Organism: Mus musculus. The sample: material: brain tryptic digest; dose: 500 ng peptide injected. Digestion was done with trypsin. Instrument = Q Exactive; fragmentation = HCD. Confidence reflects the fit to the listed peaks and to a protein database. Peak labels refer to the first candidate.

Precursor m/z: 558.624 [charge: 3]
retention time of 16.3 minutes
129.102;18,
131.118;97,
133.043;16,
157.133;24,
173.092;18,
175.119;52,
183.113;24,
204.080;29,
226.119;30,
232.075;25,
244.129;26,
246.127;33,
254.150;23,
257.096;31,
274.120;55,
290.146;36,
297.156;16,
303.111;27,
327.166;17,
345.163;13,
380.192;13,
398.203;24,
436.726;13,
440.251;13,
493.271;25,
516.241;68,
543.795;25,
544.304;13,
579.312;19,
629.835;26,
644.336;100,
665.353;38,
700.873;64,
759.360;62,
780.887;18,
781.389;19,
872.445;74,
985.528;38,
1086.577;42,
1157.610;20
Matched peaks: 175.119 = y1 +R, 290.146 = y2 +D, 516.241 = y4 +PE, 644.336 = y5 +K, 759.360 = y6 +D, 872.445 = y7 +L, 436.726 = y7^2, 985.528 = y8 +I, 493.271 = y8^2, 1086.577 = y9 +T, 543.795 = y9^2, 1157.610 = y10 +A, 579.312 = y10^2, 629.835 = y11^2 +T, 665.353 = y12^2 +A, 700.873 = y13^2 +A, 780.887 = y14^2 +C(cam), 274.120 = b2 +LC(cam), 345.163 = b3 +A, 246.127 = a2, 173.092 = internal AT, 204.080 = internal C(cam)A-CO, 232.075 = internal C(cam)A, 244.129 = internal DK, 303.111 = internal C(cam)AA, 133.043 = imm(C(cam)), 781.389 = y14^2 iso1
Proposed peptide: LC(cam)AATATILDKPEDR
Conf.: almost certain, 99%
Elemental formula: C70H120N20O25S; Monoisotopic mass: 1672.8454 Da; Protein: D-dopachrome decarboxylase (Ddt, O35215); Organism: Mus musculus; Neutral mass: 1672.850 Da